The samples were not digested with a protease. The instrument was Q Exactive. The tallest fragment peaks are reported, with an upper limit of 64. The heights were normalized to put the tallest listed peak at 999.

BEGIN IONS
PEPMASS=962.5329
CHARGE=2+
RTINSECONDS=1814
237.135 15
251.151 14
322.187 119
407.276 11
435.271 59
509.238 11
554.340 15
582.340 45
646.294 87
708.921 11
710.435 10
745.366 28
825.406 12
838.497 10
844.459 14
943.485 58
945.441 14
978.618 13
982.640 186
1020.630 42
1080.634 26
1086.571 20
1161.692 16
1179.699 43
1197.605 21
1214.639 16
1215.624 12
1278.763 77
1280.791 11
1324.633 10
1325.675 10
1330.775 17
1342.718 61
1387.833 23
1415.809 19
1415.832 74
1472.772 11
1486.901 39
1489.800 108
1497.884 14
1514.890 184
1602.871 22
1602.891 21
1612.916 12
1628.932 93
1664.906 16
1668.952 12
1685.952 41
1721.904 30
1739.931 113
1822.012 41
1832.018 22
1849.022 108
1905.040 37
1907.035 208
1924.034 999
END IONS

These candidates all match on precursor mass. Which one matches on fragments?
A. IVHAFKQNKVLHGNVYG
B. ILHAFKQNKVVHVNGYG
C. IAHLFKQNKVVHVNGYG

IAHLFKQNKVVHVNGYG, option C. A count of matched b and y ions gives 6 for A, 19 for B and 22 for C.

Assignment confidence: secure
Interpreted peaks: y5 509.24; y6 646.29; y7 745.37; y10 1086.57; y11 1214.64; y12 1342.72; y13 1489.80; y14 1602.87; y15 1739.93; b3 322.19; b4 435.27; b5 582.34; b6 710.44; b7 838.50; b9 1080.63; b10 1179.70; b11 1278.76; b12 1415.83; b13 1514.89; b14 1628.93; b15 1685.95; b16 1849.02; y11-NH3 1197.61; y12-NH3 1325.68; y13-NH3 1472.77; b10-H2O 1161.69; b13-NH3 1497.88; b15-NH3 1668.95; b16-NH3 1832.02; a4 407.28; a12 1387.83; a13 1486.90; internal VH 237.14; internal HL 251.15